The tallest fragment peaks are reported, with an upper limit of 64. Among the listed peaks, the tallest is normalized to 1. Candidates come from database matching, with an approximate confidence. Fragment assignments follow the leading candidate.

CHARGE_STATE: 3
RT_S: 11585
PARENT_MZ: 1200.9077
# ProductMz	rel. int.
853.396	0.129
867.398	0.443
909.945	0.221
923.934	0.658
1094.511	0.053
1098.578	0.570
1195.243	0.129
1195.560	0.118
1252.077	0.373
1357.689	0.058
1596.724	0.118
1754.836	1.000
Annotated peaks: y(9) (1098.578) | y(15) (1754.836) | b(14) (1596.724) | b(15)++ +H (867.398) | b(16)++ +L (923.934) | b(19)++ +PED (1094.511) | b(22)++ +ISD (1252.077) | parent-NH3+++ (1195.243)
Peptide matches:
1) GREQGYLTYAEVNDHLPEDISDPEQVEDIIR [0.60]

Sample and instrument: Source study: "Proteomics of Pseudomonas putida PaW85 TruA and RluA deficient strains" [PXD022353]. Organism of origin: Pseudomonas putida KT2440. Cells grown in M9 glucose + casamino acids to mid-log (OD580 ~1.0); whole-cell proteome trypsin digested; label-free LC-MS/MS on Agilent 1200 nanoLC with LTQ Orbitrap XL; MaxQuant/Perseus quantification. Sample details: strain: PaW85 (KT2440 isogenic); material: whole cells; genotype: wild type; medium: M9 glucose + casamino acids; time: mid-log phase. Digestion protease: trypsin. Spectra from LTQ Orbitrap XL.